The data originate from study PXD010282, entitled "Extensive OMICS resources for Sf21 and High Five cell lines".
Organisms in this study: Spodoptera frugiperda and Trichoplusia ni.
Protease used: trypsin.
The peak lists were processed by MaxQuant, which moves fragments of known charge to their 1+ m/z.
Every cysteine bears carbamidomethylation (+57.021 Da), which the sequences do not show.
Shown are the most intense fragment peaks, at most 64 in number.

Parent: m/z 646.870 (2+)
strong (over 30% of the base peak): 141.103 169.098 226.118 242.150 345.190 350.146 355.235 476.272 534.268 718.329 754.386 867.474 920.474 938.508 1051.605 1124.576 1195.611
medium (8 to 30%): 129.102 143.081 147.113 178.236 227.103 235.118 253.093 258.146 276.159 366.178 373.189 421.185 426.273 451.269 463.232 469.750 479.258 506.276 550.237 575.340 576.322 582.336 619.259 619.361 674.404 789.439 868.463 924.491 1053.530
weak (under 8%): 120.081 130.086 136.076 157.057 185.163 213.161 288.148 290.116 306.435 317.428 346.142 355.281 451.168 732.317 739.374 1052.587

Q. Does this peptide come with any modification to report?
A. Yes, the following: carbamylation on the N-terminus.

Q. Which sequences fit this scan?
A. [Carbamyl]-VVIALGDHLNAK
Confidence in the match: highly likely

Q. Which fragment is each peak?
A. y1-H2O at 129.102 | y1-NH3 at 130.086 | b1 at 143.081 | y1 at 147.113 | b2 at 242.150 | b3 at 355.235 | internal DHL at 366.178 | b4 at 426.273 | y9++ at 469.750 | y5 at 582.336 | y7 at 754.386 | y8 at 867.474 | y9 at 938.508 | y10 at 1051.605

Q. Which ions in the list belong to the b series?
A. b1, b2, b3 and b4.

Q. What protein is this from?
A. Eukaryotic initiation factor 4A (LOC118273207, A0A2H1WDX4, Spodoptera frugiperda), residues 135 to 146; it is shared, with other genes numbering 1.

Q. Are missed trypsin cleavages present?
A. It has none.